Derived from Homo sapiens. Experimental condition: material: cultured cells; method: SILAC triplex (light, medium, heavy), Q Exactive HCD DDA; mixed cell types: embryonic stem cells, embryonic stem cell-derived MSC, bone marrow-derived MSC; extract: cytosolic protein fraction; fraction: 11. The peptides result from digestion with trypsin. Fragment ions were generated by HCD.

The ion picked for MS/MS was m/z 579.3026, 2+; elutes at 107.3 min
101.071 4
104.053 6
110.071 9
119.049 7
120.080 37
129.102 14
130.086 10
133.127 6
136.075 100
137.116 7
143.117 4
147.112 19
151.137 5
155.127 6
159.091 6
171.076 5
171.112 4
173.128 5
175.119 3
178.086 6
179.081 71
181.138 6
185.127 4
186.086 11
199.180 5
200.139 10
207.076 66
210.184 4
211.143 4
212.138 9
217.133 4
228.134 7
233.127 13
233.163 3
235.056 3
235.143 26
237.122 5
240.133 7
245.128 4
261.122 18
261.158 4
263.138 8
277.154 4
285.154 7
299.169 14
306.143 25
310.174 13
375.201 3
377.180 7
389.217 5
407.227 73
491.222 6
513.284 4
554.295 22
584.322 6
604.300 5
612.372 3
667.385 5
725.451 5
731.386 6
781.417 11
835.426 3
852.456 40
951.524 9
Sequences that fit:
* [Carbamyl]-YVANLFPYK - 80%
* [Carbamyl]-YVANIFPYK - 20%
The sequence fits with Ile and with Leu.
Ion assignments, taking the likeliest candidate:
- y1, 147.112
- y2, 310.174
- y3, 407.227
- y4, 554.295
- y6, 781.417
- y7, 852.456
- y8, 951.524
- b1, 207.076
- b2, 306.143
- b3, 377.180
- b4, 491.222
- b5, 604.300
- y1-18, 129.102
- y1-17, 130.086
- y3-18, 389.217
- y7-17, 835.426
- a1, 179.081
- int. VA-28, 143.117
- int. VA, 171.112
- int. AN, 186.086
- int. NL-28, 200.139
- int. FP-28, 217.133
- int. NL, 228.134
- int. PY-28, 233.127
- int. LF-28, 233.163
- int. FP, 245.128
- int. PY, 261.122
- int. LF, 261.158
- int. VAN, 285.154
- int. ANL, 299.169
- int. NLF, 375.201
- immonium F, 120.080
- immonium Y, 136.075